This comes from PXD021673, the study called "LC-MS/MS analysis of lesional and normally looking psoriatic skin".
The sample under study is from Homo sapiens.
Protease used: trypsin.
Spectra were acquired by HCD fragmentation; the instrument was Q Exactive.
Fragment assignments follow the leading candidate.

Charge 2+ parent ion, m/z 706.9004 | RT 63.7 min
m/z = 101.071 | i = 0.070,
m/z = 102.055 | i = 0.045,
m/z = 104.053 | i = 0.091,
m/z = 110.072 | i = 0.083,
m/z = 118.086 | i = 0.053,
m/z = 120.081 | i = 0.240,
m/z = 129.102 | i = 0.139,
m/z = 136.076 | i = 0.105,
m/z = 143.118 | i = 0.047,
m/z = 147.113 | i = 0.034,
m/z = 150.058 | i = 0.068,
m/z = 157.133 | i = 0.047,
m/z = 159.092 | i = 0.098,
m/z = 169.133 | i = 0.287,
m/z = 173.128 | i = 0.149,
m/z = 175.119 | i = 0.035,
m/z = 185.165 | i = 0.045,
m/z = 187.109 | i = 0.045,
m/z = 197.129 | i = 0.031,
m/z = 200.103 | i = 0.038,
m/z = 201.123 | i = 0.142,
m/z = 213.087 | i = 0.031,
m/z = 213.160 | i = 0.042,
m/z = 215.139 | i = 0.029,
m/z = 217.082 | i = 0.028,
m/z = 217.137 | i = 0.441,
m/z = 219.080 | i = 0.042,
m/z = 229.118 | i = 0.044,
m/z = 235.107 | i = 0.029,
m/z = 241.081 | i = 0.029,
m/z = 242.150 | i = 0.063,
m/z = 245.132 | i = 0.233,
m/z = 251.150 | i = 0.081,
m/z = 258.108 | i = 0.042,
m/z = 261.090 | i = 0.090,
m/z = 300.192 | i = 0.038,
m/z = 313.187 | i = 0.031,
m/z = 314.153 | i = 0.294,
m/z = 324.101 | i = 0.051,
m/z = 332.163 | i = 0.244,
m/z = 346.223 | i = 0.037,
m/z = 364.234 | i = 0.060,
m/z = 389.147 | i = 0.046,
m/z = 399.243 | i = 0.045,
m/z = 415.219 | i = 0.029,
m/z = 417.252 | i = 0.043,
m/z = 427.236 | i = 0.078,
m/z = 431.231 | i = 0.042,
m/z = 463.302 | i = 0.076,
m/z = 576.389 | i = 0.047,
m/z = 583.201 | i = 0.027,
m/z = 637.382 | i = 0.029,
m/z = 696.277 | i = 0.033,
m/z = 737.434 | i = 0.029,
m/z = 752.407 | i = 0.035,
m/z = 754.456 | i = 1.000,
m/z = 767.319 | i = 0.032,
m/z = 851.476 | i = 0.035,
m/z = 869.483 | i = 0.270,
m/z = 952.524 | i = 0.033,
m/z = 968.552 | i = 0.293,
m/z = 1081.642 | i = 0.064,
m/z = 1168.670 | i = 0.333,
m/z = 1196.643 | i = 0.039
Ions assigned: 118.086 (y1); 754.456 (y7); 869.483 (y8); 968.552 (y9); 1081.642 (y10); 1168.670 (y11); 245.132 (b2); 332.163 (b3); 1196.643 (b11); 737.434 (y7-NH3); 851.476 (y8-H2O); 314.153 (b3-H2O); 427.236 (b4-H2O); 217.137 (a2); 173.128 (internal-SI-CO); 185.165 (internal-IV-CO); 201.123 (internal-SI); 213.087 (internal-DP); 213.160 (internal-IV); 219.080 (internal-MS); 300.192 (internal-SIV); 415.219 (internal-SIVD); 431.231 (internal-MSIV); 637.382 (internal-PNRLGV); 104.053 (immonium M)
Candidates, best first:
1. IMSIVDPNRLGVV, 99%
Intensity explained: 63% | Bond coverage: 7 of 12 | Source protein: Alpha-actinin-1 (ACTN1, P12814) | Position in protein: 795-807 | Organism: Homo sapiens | Order not shown by the fragments: I1-M2, P7-G11